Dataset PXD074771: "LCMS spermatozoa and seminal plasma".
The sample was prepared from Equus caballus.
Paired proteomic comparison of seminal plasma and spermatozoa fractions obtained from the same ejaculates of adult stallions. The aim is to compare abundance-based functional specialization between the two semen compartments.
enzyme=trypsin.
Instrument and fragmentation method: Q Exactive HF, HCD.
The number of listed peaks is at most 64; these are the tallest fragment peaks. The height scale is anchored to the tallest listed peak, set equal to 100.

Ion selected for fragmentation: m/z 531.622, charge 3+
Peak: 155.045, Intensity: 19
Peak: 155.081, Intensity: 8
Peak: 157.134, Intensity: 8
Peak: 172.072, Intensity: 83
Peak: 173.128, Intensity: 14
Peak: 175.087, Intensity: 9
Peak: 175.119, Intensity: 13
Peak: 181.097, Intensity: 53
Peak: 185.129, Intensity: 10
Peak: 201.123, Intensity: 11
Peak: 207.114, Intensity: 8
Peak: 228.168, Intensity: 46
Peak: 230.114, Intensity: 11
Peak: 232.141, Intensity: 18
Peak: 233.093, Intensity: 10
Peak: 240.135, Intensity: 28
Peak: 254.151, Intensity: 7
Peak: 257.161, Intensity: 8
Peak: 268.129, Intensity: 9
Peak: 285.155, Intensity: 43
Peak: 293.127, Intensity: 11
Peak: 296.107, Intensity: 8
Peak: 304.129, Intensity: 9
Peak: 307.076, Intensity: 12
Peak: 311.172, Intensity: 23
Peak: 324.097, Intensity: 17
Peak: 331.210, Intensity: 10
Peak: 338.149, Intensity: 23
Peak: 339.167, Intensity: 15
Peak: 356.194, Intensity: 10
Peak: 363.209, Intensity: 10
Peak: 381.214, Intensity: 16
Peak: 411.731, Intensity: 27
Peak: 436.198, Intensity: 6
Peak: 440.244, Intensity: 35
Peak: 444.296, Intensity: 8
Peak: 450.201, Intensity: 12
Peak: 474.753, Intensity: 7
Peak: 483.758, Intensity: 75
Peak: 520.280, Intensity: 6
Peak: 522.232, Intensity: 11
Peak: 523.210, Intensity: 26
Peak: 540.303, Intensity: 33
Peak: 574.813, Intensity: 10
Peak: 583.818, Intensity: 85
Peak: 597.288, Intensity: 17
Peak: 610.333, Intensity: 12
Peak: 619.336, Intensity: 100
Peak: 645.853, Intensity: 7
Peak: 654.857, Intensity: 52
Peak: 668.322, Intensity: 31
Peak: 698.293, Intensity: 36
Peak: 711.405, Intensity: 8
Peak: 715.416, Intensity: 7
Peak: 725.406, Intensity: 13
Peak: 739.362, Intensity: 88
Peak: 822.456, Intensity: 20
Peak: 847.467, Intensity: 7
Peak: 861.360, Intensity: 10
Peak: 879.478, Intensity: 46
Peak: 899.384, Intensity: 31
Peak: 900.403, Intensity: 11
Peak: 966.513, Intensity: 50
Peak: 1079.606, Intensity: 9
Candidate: GNLAASLSGPH[+57.0215]SIVGR
Chance of being right: 0.75
Alternative assignments: something else - 0.25
Measured neutral mass: 1591.844 Da
Explained peaks: y12^2+ 619.336 | y11^2+ 583.818 | b2 172.072 | y9^2+ 483.758 | y13^2+ 654.857 | y9 966.513 | y8 879.478 | b3 285.155 | y8^2+ 440.244 | y10^2+ 540.303 | y7^2+ 411.731 | y7 822.456 | b2-NH3 155.045 | y2 232.141 | b4-NH3 339.167 | internal-SL-CO 173.128 | y6 725.406 | y1 175.119 | y12-H2O^2+ 610.333 | internal-SL 201.123 | internal-AAS 230.114 | y3 331.210 | y11-H2O^2+ 574.813 | internal-LA 185.129 | y6^2+ 363.209 | b4 356.194 | b3-NH3 268.129 | y10 1079.606 | a3 257.161 | internal-LA-CO 157.134 | y4 444.296 | y14^2+ 711.405 | internal-GP 155.081 | y13-H2O^2+ 645.853 | y9-H2O^2+ 474.753